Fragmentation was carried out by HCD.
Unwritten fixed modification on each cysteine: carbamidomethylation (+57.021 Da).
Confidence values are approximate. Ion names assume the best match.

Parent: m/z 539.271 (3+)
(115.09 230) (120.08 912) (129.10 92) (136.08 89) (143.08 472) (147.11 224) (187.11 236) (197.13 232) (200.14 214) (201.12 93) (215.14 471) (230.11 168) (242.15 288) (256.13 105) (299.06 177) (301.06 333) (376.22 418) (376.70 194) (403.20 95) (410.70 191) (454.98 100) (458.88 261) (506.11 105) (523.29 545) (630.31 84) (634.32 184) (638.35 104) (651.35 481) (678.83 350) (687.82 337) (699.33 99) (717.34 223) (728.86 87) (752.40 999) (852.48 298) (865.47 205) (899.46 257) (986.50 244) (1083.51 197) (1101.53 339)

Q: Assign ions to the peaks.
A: 147.11 [y1] | 376.22 [y3] | 523.29 [y4] | 651.35 [y5] | 752.40 [y6] | 376.70 [y6^2] | 899.46 [y7] | 986.50 [y8] | 1101.53 [y9] | 143.08 [b2] | 242.15 [b3] | 630.31 [b7] | 717.34 [b8] | 129.10 [y1-18] | 634.32 [y5-17] | 1083.51 [y9-18] | 678.83 [y12-18^2] | 728.86 [y13-17^2] | 699.33 [b8-18] | 115.09 [a2] | 187.11 [internal VS] | 230.11 [internal TQ] | 120.08 [imm F]

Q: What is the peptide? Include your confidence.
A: AAVSSVDSFTQFTQK (confidence 99%)

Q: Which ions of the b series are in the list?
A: b2, b3, b7 and b8.